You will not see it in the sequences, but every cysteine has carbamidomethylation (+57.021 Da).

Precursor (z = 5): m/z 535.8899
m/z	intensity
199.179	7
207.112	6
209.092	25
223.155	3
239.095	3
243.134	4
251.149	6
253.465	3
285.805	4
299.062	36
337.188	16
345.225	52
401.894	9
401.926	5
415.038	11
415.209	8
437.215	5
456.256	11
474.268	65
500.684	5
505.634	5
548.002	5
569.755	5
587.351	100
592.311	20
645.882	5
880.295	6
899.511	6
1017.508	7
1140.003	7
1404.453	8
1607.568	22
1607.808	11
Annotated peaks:
y(3): 345.225
y(4): 474.268
y(5): 587.351
y(9): 1017.508
y(4)-H2O: 456.256
b(2)-NH3: 209.092
b(6)-H2O: 592.311
internal HL-CO: 223.155
internal LE: 243.134
internal HL: 251.149
internal IDAH: 437.215
Ranked matches:
#1 QPGVIDAHLVLHQLHCNGVLEGIR, probability 0.60
#2 anything else, probability 0.40

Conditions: The sample originates from Schistosoma mansoni. Recorded for this sample: material: esophageal fragment; time: adult, 45 days after mouse infection. Enzymatic digestion was performed using trypsin.